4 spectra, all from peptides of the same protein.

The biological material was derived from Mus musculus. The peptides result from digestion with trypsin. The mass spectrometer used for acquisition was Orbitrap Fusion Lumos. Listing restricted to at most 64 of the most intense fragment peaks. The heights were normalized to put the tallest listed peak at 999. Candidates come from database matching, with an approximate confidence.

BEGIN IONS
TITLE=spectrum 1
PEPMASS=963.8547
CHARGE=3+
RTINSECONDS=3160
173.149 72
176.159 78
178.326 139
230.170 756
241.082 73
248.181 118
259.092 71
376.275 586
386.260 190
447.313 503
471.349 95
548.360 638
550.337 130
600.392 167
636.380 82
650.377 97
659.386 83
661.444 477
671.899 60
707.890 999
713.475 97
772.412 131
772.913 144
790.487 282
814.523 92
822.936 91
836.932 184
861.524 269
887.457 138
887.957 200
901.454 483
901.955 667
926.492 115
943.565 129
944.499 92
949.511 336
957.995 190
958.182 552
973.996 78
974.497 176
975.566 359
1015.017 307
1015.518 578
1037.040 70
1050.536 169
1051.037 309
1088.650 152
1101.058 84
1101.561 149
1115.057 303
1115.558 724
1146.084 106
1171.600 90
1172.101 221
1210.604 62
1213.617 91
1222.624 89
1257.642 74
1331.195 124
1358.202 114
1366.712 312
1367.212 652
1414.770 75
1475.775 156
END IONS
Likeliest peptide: IK(+229.16)ELTERAEDEEEINAELTAK(+229.16) (high)
Identified fragments:
mz,ion
230.170,whole tag
241.082,int EE-H2O
259.092,int EE
376.275,y1
447.313,y2
471.349,b2
548.360,y3
550.337,b7++
600.392,b3
650.377,b9++
661.444,y4
707.890,b10++
713.475,b4
772.412,b11++
772.913,b11++ iso1
790.487,y5
814.523,b5
836.932,b12++
861.524,y6
901.454,b13++
901.955,b13++ iso1
943.565,b6
957.995,b14++
958.182,precursor-NH3+++
973.996,y15++
974.497,y15++ iso1
975.566,y7
1015.017,b15++
1015.518,b15++ iso1
1050.536,b16++
1051.037,b16++ iso1
1088.650,y8
1115.057,b17++
1115.558,b17++ iso1
1171.600,b18++
1172.101,b18++ iso1
1213.617,b19-NH3++
1257.642,b20++
1414.770,b10
1475.775,y11

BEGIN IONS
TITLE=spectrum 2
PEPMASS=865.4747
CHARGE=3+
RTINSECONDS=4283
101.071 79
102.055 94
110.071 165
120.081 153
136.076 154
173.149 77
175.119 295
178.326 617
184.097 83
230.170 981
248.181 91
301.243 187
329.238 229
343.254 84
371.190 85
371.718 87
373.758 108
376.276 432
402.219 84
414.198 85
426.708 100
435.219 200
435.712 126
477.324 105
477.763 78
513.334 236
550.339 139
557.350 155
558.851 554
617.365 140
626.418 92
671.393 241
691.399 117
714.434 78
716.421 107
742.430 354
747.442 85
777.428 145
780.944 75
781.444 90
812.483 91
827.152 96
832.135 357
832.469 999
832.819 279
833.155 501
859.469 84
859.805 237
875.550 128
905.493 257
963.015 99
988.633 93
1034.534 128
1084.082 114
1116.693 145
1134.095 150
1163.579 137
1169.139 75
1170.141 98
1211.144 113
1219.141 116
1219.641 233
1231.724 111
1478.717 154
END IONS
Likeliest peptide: (+229.16)-VK(+100.02)NAYEESLDQLETLK(+229.16)R (fairly high)
Identified fragments:
mz,ion
101.071,immonium Q
102.055,immonium E
136.076,immonium Y
175.119,y1
230.170,whole tag
301.243,a1
329.238,b1
371.190,int QLE
371.718,b4++
373.758,y4++
414.198,int K(+100.02)NA
550.339,y7-NH3++
557.350,b2
558.851,y7++
671.393,b3
714.434,a4
716.421,y10++
742.430,b4
780.944,y11++
781.444,y11++ iso1
859.469,precursor-H2O+++
859.805,precursor-NH3+++
875.550,y5
905.493,b5
988.633,y6
1034.534,b6
1116.693,y7
1163.579,b7
1231.724,y8
1478.717,b10

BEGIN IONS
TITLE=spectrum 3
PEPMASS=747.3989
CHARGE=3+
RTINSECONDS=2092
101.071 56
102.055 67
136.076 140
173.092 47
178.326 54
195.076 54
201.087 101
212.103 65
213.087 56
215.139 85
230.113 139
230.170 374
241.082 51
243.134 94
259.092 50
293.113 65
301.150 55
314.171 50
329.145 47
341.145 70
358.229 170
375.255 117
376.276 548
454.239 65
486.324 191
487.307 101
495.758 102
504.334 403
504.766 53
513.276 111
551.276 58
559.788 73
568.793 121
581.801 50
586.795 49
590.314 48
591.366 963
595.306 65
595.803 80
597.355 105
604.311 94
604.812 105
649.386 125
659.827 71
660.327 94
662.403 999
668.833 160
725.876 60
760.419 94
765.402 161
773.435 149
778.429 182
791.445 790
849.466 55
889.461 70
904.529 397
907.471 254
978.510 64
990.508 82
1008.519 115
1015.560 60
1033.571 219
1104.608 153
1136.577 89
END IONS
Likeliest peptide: QK(+229.16)YEETQAELEASQK(+229.16) (fairly high) / K(+229.16)QYEETQAELEASQK(+229.16) (very low)
Identified fragments (first sequence):
mz,ion
101.071,a1
102.055,immonium E
136.076,immonium Y
173.092,int AE-CO
201.087,int AE
212.103,int TQ-H2O
215.139,int EL-CO
230.113,int TQ
230.170,whole tag
241.082,int EE-H2O
243.134,int EL
259.092,int EE
293.113,int YE
301.150,int TQA
314.171,int AEL
329.145,int QAE
376.276,y1
454.239,b5++
486.324,b2
487.307,y2-NH3
495.758,b6-H2O++
504.334,y2
504.766,b6++
559.788,b7-H2O++
568.793,b7++
591.366,y3
595.306,b8-H2O++
595.803,b8-NH3++
604.311,b8++
604.812,b8++ iso1
649.386,b3
659.827,b9-H2O++
660.327,b9-H2O++ iso1
662.403,y4
668.833,b9++
760.419,b4-H2O
773.435,y5-H2O
778.429,b4
791.445,y5
889.461,b5-H2O
904.529,y6
907.471,b5
990.508,b6-H2O
1008.519,b6
1015.560,y7-H2O
1033.571,y7
1104.608,y8
1136.577,b7

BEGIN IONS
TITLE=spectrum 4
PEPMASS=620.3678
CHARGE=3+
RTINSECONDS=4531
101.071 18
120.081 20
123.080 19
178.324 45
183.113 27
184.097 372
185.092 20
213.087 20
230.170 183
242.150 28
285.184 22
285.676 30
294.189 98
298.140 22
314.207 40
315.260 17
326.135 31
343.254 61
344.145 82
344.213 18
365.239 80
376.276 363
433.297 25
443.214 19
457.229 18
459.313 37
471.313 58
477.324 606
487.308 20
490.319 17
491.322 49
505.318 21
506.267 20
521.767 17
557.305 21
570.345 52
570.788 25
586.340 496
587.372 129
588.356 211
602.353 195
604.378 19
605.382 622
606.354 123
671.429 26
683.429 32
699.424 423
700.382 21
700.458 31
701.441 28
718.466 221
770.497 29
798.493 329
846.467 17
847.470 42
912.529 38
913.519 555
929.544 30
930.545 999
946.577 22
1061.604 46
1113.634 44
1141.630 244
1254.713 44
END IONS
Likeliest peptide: (+229.16)-LQDLVDK(+100.02)LQTK(+229.16) (fairly high)
Identified fragments:
mz,ion
101.071,immonium Q
230.170,whole tag
242.150,int LQ
294.189,y3-H2O++
315.260,a1
343.254,b1
344.145,int DK(+100.02)
376.276,y1
443.214,int VDK(+100.02)
457.229,int DK(+100.02)L
459.313,y2-H2O
471.313,b2
477.324,y2
586.340,b3
587.372,y3-H2O
588.356,y3-NH3
605.382,y3
671.429,a4
699.424,b4
700.458,y4-H2O
701.441,y4-NH3
718.466,y4
770.497,a5
798.493,b5
913.519,b6
929.544,y5-NH3
946.577,y5
1061.604,y6
1113.634,a7
1141.630,b7
1254.713,b8

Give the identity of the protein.
Myosin-4 (Myh4, Q5SX39).